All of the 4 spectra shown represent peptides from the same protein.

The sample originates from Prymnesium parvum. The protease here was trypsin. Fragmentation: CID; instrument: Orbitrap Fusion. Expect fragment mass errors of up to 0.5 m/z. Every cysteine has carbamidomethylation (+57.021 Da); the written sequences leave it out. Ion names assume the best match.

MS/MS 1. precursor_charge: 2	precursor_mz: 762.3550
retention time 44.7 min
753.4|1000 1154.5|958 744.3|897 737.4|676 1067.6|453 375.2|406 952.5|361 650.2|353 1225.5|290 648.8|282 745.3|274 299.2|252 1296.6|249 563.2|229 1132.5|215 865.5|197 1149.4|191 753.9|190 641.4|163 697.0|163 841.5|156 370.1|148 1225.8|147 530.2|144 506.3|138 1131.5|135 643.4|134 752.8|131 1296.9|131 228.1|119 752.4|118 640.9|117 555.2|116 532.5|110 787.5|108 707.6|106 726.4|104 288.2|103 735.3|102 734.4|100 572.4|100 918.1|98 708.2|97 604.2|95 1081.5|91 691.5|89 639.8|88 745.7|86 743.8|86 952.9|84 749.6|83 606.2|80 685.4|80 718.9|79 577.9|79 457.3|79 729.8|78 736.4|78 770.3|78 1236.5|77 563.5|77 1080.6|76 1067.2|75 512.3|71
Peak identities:
* 228.1 = b2
* 288.2 = y2
* 299.2 = b3
* 370.1 = b4
* 375.2 = y3
* 457.3 = b5
* 506.3 = y4
* 555.2 = b6-NH3
* 563.2 = y5
* 572.4 = b6
* 577.9 = y11^2+
* 641.4 = b7-H2O
* 648.8 = y13^2+
* 650.2 = y6
* 737.4 = y7
* 753.4 = p-H2O^2+
* 770.3 = b8-NH3
* 787.5 = b8
* 865.5 = y8
* 952.5 = y9
* 1067.6 = y10
* 1131.5 = b12-H2O
* 1132.5 = b12-NH3
* 1149.4 = b12
* 1154.5 = y11
* 1225.5 = y12
* 1236.5 = b13
* 1296.6 = y13
Candidates, best first: {"INAASDSQSSGMSLR": "99%"}

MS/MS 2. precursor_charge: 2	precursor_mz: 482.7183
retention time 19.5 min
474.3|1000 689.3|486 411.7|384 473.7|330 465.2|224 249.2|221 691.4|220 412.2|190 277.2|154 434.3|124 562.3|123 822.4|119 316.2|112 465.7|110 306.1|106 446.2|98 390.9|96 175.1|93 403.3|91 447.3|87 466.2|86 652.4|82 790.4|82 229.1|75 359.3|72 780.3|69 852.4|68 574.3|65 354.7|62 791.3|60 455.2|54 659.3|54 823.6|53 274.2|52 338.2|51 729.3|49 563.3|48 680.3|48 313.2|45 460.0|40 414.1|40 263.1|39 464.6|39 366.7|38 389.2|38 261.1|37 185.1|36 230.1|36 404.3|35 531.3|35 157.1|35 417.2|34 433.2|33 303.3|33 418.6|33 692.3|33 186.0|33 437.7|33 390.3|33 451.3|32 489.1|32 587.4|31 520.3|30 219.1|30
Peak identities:
* 157.1 = y1-H2O
* 175.1 = y1
* 274.2 = b3
* 306.1 = y2
* 403.3 = b4
* 404.3 = b4 isotope
* 411.7 = y6^2+
* 417.2 = y3-NH3
* 434.3 = y3
* 473.7 = p-H2O^2+
* 531.3 = b5
* 562.3 = y4
* 563.3 = y4 isotope
* 659.3 = b6
* 691.4 = y5
* 692.3 = y5 isotope
* 790.4 = b7
* 822.4 = y6
* 823.6 = y6 isotope
Candidates, best first: {"AAMEQQMR": "99%"}

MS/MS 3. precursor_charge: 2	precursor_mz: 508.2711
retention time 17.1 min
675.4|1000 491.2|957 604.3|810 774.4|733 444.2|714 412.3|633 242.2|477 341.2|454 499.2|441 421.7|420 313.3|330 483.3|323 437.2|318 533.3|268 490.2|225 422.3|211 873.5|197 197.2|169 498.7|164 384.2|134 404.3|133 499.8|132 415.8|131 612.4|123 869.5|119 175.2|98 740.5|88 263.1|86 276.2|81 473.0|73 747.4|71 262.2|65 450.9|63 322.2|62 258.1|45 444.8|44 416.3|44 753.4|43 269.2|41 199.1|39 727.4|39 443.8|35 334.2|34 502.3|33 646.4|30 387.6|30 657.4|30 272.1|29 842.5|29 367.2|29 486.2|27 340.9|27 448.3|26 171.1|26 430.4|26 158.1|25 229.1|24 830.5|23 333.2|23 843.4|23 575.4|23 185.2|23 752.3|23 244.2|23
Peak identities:
* 242.2 = b3
* 258.1 = y2-H2O
* 276.2 = y2
* 313.3 = a4
* 341.2 = b4
* 404.3 = y3
* 412.3 = b5
* 437.2 = y8^2+
* 483.3 = b6
* 499.2 = p-H2O^2+
* 533.3 = y4
* 604.3 = y5
* 612.4 = b7
* 657.4 = y6-H2O
* 675.4 = y6
* 740.5 = b8
* 774.4 = y7
* 869.5 = b9
* 873.5 = y8
Candidates, best first: {"AAVVAAEQEK": "99%"}

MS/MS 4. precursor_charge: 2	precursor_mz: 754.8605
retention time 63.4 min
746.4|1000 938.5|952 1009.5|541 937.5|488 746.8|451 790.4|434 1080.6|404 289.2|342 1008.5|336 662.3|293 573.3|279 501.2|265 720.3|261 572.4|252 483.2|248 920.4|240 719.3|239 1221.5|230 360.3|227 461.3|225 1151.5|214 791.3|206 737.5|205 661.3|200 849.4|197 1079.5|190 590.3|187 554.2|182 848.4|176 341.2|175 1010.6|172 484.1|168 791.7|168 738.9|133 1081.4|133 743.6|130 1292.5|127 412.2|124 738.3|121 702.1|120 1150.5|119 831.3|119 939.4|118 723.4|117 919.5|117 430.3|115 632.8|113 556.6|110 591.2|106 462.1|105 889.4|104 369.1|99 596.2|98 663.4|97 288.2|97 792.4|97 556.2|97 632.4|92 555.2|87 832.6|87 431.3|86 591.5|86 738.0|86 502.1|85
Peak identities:
* 289.2 = y3
* 341.2 = b4-H2O
* 360.3 = y4
* 412.2 = b5-H2O
* 430.3 = b5
* 461.3 = y5
* 483.2 = b6-H2O
* 501.2 = b6
* 502.1 = b6 isotope
* 554.2 = b7-H2O
* 555.2 = b7-H2O isotope
* 572.4 = b7
* 573.3 = y6-NH3
* 590.3 = y6
* 661.3 = y7
* 719.3 = b8
* 746.8 = p-NH3^2+
* 790.4 = y8
* 791.3 = y8 isotope
* 848.4 = b9
* 919.5 = b10
* 937.5 = y9
* 1008.5 = y10
* 1079.5 = y11
* 1150.5 = y12
Candidates, best first: {"AASEAAAFEAETAAAK": "99%"}

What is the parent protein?
Uncharacterized protein (AB1Y20_001093, A0AB34JCY3).

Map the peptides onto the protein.
AAVVAAEQEK (410-419), AASEAAAFEAETAAAK (420-435), INAASDSQSSGMSLR (1073-1087), AAMEQQMR (1199-1206).

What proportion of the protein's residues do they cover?
The peptides include 49 of the 1360 residues of the protein (4%).